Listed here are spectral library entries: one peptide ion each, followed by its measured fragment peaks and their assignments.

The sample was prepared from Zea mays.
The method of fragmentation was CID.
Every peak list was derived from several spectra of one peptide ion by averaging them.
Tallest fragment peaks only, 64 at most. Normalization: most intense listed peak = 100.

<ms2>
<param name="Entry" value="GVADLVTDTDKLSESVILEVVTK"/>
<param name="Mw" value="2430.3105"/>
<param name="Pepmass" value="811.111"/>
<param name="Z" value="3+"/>
<mass_to_charge>248.152 358.176 456.238 527.306 555.308 558.320 575.320 688.412 757.364 766.866 794.394 801.500 805.434 806.898 807.396 815.898 830.959 888.473 932.507 938.998 945.921 980.029 987.588 988.528 988.594 989.032 1045.075 1102.592 1104.085 1117.648 1138.106 1139.105 1203.654</mass_to_charge>
<abundance>15.2 12.7 50.4 11.4 24.3 16.7 20.0 70.0 38.1 20.7 15.6 100.0 22.4 23.7 36.5 22.1 14.7 20.9 34.4 81.4 19.0 18.2 9.3 41.3 23.2 66.8 13.8 19.3 25.8 10.0 25.9 38.2 7.0</abundance>
<annotation>"y2" "" "b5" "a6" "b6" "y5-NH3" "y5" "y6" "b15-H2O++" "" "" "y7" "parent-NH3+++" "b16-H2O++" "b16-NH3++" "b16++" "y15++" "y16++" "" "y17++" "" "y18-NH3++" "y9" "y18++" "" "y18++ M+1" "y19++" "y20++" "" "" "y21++" "" "y11"</annotation>
</ms2>
Reliability: 0.99

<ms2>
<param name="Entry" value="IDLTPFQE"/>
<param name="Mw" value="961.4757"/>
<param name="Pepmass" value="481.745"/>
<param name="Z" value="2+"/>
<mass_to_charge>195.070 225.117 241.082 245.124 259.088 260.107 276.111 284.154 307.134 312.181 330.150 342.198 345.061 346.169 373.179 376.228 396.186 406.162 407.228 409.208 423.176 425.232 426.237 427.216 439.254 441.217 443.243 448.220 459.189 469.267 471.228 471.255 472.770 499.743 503.209 520.236 540.296 541.301 542.190 542.337 545.291 548.235 555.350 558.317 567.251 573.325 584.260 584.961 612.324 615.318 636.799 647.309 649.293 659.366 661.341 669.349 726.466 769.379 796.487 815.406 849.383 864.506 985.336 997.463</mass_to_charge>
<abundance>25.0 28.1 22.1 42.3 38.7 26.6 22.1 34.7 19.4 24.1 19.6 39.0 22.3 25.0 100.0 25.2 23.0 22.8 21.4 30.4 31.5 46.6 47.1 19.1 22.8 20.0 81.1 25.4 28.1 24.3 28.1 22.8 32.4 39.9 27.9 71.8 22.3 25.0 27.0 35.8 40.6 33.6 29.7 44.6 36.3 20.5 34.0 20.3 22.1 23.6 27.2 27.7 24.1 26.3 23.0 21.4 27.9 20.0 32.7 19.6 29.3 22.3 19.4 26.8</abundance>
<annotation>"" "" "" "" "y2-NH3" "" "y2" "" "" "int(LTP)" "" "b3" "" "int(TPF)" "int(PFQ)" "" "" "y3-NH3" "" "" "y3" "b4-H2O" "" "int(DLTP)" "" "" "b4" "" "" "" "" "" "" "" "y4-NH3" "y4" "b5" "" "" "" "" "" "" "" "" "" "" "" "" "" "" "" "" "" "" "b6-H2O" "" "" "" "b7" "y7" "" "" ""</annotation>
</ms2>
Reliability: 0.99